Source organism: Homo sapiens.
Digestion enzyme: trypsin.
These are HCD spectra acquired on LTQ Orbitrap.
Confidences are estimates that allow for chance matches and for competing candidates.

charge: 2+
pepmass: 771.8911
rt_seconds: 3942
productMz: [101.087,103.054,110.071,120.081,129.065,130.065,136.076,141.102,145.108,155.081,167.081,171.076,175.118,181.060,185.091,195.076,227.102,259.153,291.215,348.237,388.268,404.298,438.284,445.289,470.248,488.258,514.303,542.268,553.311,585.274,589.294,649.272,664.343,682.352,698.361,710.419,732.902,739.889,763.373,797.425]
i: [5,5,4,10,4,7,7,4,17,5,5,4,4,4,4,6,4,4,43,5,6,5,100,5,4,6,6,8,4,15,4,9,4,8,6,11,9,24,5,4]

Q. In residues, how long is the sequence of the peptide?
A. 10 amino acid residues.

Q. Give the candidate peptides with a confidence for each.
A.
1) [+144.1021]-NM[+15.9949]QDLVEDFK[+144.1021] (very strong)

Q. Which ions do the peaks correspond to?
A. 291.22 -> y1 +K[+144.1021] | 438.28 -> y2 +F | 553.31 -> y3 +D | 682.35 -> y4 +E | 259.15 -> b1 +[+144.1021]-N | 649.27 -> b4 +M[+15.9949]QD | 664.34 -> y4-18 | 470.25 -> b3-64 | 585.27 -> b4-64 | 698.36 -> b5-64 | 797.43 -> b6-64 | 739.89 -> p-64(2+) | 763.37 -> p-17(2+) | 120.08 -> F immonium | 145.11 -> whole tag

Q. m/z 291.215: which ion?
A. That peak, m/z 291.215, is y1: the last residue (K), charge 1+.

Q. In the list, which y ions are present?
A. y1, y2, y3 and y4.

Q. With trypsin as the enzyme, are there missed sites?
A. Count: 0.

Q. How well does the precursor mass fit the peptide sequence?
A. By calculation the m/z is 771.8892, which means an error of +2.4 ppm.